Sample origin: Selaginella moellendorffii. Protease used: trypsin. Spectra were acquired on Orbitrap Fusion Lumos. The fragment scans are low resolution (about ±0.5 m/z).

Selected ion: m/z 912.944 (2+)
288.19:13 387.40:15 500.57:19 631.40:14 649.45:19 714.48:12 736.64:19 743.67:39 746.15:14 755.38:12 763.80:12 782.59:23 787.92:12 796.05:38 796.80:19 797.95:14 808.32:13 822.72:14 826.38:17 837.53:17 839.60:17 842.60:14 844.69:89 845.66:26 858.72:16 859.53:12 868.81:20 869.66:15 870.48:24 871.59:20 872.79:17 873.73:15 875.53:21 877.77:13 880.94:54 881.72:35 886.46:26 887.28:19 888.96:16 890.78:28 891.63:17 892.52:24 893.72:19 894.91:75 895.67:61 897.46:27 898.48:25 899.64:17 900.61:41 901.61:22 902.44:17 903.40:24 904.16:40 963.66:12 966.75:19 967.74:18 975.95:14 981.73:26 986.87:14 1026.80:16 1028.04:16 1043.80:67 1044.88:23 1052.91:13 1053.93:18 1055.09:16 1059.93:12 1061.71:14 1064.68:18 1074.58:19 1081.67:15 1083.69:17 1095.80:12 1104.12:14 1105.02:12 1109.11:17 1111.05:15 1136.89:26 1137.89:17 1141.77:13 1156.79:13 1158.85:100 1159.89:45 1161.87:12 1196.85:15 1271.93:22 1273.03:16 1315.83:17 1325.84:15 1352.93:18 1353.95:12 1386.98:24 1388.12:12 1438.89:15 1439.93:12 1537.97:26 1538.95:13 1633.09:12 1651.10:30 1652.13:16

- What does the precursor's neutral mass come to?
  It is 1823.873 Da, since (m/z − 1.00728) × 2 gives that value.

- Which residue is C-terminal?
  R, that is, arginine.

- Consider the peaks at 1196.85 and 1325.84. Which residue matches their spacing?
  With a residue mass of 129.04, glutamate (E) matches the gap of 128.99.

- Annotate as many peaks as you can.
  y3+ +VIR = 387.40 | y4+ +L = 500.57 | y6+ +NE = 743.67 | y7+ +T = 844.69 | y9+ +QA = 1043.80 | y10+ +D = 1158.85 | y11+ +L = 1271.93 | y12+ +D = 1386.98 | y14++ +GM[Oxidation] = 796.05 | b7+ = 782.59 | b9+ +QA = 981.73 | b11+ +TN = 1196.85 | b12+ +E = 1325.84 | b13+ +L = 1438.89 | b14+ +V = 1537.97 | b15+ +I = 1651.10 | y9-NH3+ = 1026.80 | y10-NH3+ = 1141.77 | b6-H2O+ = 649.45 | b8-H2O+ = 892.52 | b9-H2O+ = 963.66 | b10-H2O+ = 1064.68 | precursor-H2O++ = 904.16 | y7+ 13C = 845.66 | y9+ 13C = 1044.88 | y10+ 13C = 1159.89 | y11+ 13C = 1273.03 | y12+ 13C = 1388.12 | b13+ 13C = 1439.93 | b14+ 13C = 1538.95 | b15+ 13C = 1652.13

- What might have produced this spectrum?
  SFGM[Oxidation]DLDQATNELVIR
Estimated confidence: firm, 99%